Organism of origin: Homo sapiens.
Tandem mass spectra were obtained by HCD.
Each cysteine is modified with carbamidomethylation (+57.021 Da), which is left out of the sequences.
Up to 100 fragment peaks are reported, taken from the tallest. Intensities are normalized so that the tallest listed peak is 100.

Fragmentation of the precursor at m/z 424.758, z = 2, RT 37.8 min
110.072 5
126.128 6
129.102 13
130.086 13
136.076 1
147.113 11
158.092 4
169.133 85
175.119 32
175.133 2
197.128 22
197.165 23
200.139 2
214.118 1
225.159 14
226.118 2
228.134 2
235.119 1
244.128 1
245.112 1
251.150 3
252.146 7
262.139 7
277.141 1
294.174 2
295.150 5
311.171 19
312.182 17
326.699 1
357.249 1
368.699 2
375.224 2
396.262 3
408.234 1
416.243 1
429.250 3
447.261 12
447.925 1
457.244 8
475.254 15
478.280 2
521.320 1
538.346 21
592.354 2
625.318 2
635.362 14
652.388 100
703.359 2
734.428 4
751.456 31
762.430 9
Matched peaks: 175.119 y1 +R, 538.346 y4 +LIH, 652.388 y5 +N, 326.699 y5++, 751.456 y6 +V, 197.128 b2 +PV, 311.171 b3 +N, 158.092 y1-NH3, 295.150 y2-NH3, 408.234 y3-NH3, 521.320 y4-NH3, 635.362 y5-NH3, 734.428 y6-NH3, 169.133 a2, 416.243 prec-NH3++, 200.139 internal-NL-CO, 214.118 internal-VN, 228.134 internal-NL, 251.150 internal-IH, 478.280 internal-NLIH, 110.072 Imm-H
Proposed sequence: PVNLIHR (confidence 99%)
PTMs: none
Chemical formula: C38H65N13O9
Monoisotopic mass: 847.5028 Da
Intensity explained: 66%
Bonds covered: 4 of 6
Source protein: Developmental pluripotency-associated protein 4 (DPPA4, Q7L190)
Location: 90-96
Protein's organism: Homo sapiens
Order not fixed by the main ion series: L4-H6